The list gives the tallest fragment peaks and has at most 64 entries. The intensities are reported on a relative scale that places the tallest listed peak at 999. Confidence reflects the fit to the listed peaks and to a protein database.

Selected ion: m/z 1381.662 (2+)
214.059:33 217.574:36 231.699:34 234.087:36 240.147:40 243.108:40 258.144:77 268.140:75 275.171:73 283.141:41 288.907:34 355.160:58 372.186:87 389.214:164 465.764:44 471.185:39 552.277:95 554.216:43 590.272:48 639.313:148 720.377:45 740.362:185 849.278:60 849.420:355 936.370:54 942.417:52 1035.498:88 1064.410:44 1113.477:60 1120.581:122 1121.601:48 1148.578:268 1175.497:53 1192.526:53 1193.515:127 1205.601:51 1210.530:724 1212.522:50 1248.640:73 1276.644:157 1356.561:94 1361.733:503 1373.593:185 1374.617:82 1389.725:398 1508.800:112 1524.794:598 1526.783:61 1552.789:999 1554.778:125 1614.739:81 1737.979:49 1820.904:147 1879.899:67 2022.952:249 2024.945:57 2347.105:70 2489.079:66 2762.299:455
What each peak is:
mz,ion
275.171,y2+ +QK
389.214,y3+ +N
552.277,y4+ +Y
639.313,y5+ +S
740.362,y6+ +T
942.417,y8+ +SD
1113.477,y10+ +GN
1210.530,y11+ +P
1373.593,y12+ +Y
1614.739,y15+ +GAI
268.140,b2+ +(-17.03)-QR
720.377,b7+
849.420,b8+ +E
1035.498,b9+ +W
1148.578,b10+ +I
1205.601,b11+ +G
1276.644,b12+ +A
1389.725,b13+ +I
1552.789,b14+ +Y
1820.904,b17+ +PGN
2022.952,b19+ +SD
258.144,y2-NH3+
372.186,y3-NH3+
1192.526,y11-H2O+
1193.515,y11-NH3+
1356.561,y12-NH3+
2024.945,y18-H2O+
590.272,b6-NH3+
240.147,a2+
1120.581,a10+
1248.640,a12+
1361.733,a13+
1524.794,a14+
2762.299,precursor+
243.108,internal-NQ
283.141,internal-PGQ
471.185,internal-PGNSD
Candidate peptides:
  (-17.03)-QRPGQGLEWIGAIYPGNSDTSYNQK (very high, 99%)
PTMs: cyclisation to pyroglutamate on the N-terminus
Formula: C122H180N34O40
Calculated monoisotopic mass: 2761.3096 Da
Matched intensity: 85%
Backbone bonds with an ion: 16 of 24
Taxon: Mus musculus
Precursor neutral mass: 2761.309 Da
Residues whose order the peaks leave open: Q1-R2, P3-L7, G16-N17, S18-D19, Q24-K25

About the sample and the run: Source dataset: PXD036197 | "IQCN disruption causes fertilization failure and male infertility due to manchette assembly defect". The sample is from Mus musculus. Digestion: trypsin. The measurements were made on Q Exactive HF. Fragment peaks have been charge-reduced to 1+ wherever their charge could be determined.